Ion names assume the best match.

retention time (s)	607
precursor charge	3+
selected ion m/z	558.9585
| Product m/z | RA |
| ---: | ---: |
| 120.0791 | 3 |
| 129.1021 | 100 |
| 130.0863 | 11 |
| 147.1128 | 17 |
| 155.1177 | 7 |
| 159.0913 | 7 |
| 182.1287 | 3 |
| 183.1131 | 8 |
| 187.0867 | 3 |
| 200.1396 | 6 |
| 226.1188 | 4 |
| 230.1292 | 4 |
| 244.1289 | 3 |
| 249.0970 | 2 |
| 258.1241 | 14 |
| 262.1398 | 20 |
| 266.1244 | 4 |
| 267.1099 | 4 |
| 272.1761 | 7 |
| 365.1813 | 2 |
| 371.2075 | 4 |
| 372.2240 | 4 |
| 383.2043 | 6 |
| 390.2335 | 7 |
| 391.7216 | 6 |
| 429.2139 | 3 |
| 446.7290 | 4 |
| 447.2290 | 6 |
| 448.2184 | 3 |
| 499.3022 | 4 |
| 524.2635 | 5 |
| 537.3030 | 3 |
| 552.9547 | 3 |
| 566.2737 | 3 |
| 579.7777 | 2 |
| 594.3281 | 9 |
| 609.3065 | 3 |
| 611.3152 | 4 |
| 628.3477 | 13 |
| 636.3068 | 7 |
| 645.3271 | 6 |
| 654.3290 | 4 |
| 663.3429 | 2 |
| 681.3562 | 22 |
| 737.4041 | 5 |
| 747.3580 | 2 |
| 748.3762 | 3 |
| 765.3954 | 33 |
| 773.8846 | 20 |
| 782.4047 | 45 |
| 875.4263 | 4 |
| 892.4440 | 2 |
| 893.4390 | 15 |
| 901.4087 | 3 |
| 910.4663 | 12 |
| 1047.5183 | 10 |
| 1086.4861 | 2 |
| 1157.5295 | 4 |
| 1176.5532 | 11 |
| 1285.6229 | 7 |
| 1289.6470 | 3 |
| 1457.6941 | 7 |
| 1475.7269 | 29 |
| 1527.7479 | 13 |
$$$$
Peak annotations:
- immonium F, 120.0791
- y1-H2O, 129.1021
- y1-NH3, 130.0863
- y1, 147.1128
- immonium W, 159.0913
- b2-H2O, 182.1287
- b2-NH3, 183.1131
- b2, 200.1396
- internal AW-CO, 230.1292
- y2-H2O, 244.1289
- internal EH-H2O, 249.0970
- internal AW, 258.1241
- y2, 262.1398
- internal HQ, 266.1244
- internal EH, 267.1099
- internal AWL, 371.2075
- y3-H2O, 372.2240
- b6 2+, 383.2043
- y3, 390.2335
- internal WLE, 429.2139
- y8-H2O 2+, 446.7290
- b7 2+, 447.2290
- internal GFKD, 448.2184
- b4, 499.3022
- y9 2+, 524.2635
- y4, 537.3030
- p-H2O 3+, 552.9547
- internal WLEH, 566.2737
- y10-H2O 2+, 579.7777
- y5, 594.3281
- b5-NH3, 611.3152
- b5, 628.3477
- y11 2+, 645.3271
- y6-H2O, 663.3429
- y6, 681.3562
- a6, 737.4041
- b6-NH3, 748.3762
- b6, 765.3954
- y13 2+, 773.8846
- y7, 782.4047
- y8-H2O, 892.4440
- y8-NH3, 893.4390
- y8, 910.4663
- y9, 1047.5183
- y10, 1176.5532
- b11, 1285.6229
- y11, 1289.6470
- y12, 1475.7269
Call: KAWLEHQTSGFKDK
Chance of being right: 99%
Mods: none
Elemental formula: C76H115N21O22
Calculated mass: 1673.8526 Da
Organism: Sordaria macrospora
Measured neutral mass: 1673.854 Da

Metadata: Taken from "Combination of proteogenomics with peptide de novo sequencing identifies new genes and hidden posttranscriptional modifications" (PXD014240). Sample origin: Sordaria macrospora. Proteolysis: trypsin.